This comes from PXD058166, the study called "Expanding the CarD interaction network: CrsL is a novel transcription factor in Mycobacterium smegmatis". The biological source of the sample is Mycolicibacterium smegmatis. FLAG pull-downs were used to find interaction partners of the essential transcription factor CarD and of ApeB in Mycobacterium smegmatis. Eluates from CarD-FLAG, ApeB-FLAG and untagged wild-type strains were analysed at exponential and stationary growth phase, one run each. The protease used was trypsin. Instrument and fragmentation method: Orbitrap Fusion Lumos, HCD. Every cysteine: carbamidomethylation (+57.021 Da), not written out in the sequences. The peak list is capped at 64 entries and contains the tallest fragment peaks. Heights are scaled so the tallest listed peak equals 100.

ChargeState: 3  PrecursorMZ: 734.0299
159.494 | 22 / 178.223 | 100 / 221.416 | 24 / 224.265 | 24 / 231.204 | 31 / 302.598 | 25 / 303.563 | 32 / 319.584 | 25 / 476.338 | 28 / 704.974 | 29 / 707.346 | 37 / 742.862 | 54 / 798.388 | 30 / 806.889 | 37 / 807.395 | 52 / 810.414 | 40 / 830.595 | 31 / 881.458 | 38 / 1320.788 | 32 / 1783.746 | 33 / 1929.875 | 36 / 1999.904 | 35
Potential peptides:
- ATTNSLQAAQDFAANAAHELR: 90%
Modifications: none
Molecular formula: C92H146N30O33
Precursor mass error: +0.5 ppm
Matched intensity: 36%
Identified fragments: y13++ at 707.346, y14++ at 742.862, y15-NH3++ at 798.388, y15++ at 806.889, y15++ isotope at 807.395, y7+ at 810.414, y8+ at 881.458